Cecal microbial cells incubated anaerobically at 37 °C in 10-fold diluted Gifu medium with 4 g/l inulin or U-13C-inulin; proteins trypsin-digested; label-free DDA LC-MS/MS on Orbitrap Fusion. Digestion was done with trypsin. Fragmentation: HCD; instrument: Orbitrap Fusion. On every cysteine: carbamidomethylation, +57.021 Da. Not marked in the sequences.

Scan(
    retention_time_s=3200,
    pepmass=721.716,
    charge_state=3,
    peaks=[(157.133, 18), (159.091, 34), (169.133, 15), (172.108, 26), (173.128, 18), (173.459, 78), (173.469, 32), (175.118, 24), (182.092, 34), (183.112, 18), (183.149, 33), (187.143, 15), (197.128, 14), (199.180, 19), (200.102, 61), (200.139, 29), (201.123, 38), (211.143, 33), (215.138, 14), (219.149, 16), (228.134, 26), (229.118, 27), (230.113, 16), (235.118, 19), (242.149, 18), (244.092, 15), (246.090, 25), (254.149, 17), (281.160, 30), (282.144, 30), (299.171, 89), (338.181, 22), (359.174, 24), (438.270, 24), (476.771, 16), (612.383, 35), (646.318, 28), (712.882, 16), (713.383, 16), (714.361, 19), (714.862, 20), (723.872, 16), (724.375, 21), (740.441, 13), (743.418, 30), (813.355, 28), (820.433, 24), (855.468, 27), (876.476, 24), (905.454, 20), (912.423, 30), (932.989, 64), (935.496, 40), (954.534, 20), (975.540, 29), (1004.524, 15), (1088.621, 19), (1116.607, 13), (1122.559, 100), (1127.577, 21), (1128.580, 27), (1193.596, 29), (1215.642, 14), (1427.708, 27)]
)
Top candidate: QAVPLINPHAPLVGTGMEYR
Posterior probability: 0.45
Runners-up: QAVPLINPHAPIVGTGMEYR (prob. 0.45)
Precursor neutral mass: 2162.126 Da
Peaks accounted for for the first candidate:
y1	175.118
y2	338.181
y7	813.355
y8	912.423
y10	1122.559
y11	1193.596
y13	1427.708
y13++	714.361
y17++	932.989
b2	200.102
b3	299.171
b2-H2O	182.092
b3-H2O	281.160
b3-NH3	282.144
b9-H2O++	476.771
a2	172.108
int PLIN	438.270
y13++ isotope	714.862